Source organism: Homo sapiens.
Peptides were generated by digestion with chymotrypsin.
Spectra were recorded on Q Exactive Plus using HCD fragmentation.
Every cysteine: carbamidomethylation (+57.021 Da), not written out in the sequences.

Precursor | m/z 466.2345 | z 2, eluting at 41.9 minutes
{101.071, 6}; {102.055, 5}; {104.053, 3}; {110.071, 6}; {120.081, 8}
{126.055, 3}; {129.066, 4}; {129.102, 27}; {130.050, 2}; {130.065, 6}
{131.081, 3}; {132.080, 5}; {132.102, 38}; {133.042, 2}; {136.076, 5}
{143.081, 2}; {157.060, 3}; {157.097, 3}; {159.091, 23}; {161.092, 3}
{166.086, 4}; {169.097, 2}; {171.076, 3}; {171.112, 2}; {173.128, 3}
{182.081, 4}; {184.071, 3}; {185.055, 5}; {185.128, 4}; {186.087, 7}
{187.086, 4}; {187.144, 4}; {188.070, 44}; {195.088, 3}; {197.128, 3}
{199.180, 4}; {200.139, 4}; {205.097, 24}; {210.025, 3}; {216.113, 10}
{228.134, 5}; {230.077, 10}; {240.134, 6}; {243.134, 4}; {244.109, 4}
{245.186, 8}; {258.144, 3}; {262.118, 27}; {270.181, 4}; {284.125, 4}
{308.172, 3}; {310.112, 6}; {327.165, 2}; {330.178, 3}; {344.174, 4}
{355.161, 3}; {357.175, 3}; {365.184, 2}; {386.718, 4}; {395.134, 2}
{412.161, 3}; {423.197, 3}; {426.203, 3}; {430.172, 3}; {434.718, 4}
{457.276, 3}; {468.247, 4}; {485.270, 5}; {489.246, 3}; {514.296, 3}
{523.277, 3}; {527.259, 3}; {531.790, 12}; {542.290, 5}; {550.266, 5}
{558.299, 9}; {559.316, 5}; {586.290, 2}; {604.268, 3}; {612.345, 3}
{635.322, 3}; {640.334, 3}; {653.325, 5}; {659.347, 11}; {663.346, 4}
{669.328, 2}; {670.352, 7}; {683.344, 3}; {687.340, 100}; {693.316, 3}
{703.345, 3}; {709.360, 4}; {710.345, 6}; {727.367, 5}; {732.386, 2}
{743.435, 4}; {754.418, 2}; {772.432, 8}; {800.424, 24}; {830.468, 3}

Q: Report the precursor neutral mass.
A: Multiplying (m/z − 1.00728) by 2 gives a neutral mass of 930.454 Da.

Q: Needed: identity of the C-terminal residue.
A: Tryptophan, i.e. W.

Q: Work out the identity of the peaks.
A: 205.097 y(1), 262.118 y(2), 258.144 b(2), 485.270 b(4), 542.290 b(5), 670.352 b(6), 727.367 b(7), 187.086 y(1)-H2O, 244.109 y(2)-H2O, 430.172 y(4)-NH3, 240.134 b(2)-H2O, 355.161 b(3)-NH3, 468.247 b(4)-NH3, 653.325 b(6)-NH3, 327.165 b(6)-NH3 2+, 709.360 b(7)-H2O, 710.345 b(7)-NH3, 457.276 a(4), 514.296 a(5), 101.071 immonium Q, 102.055 immonium E, 159.091 immonium W

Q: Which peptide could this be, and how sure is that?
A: KENLGQGW
Confidence: 99%
Competing matches: none

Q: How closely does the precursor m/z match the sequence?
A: That is an error of -1.6 ppm, since the calculated m/z is 466.2352.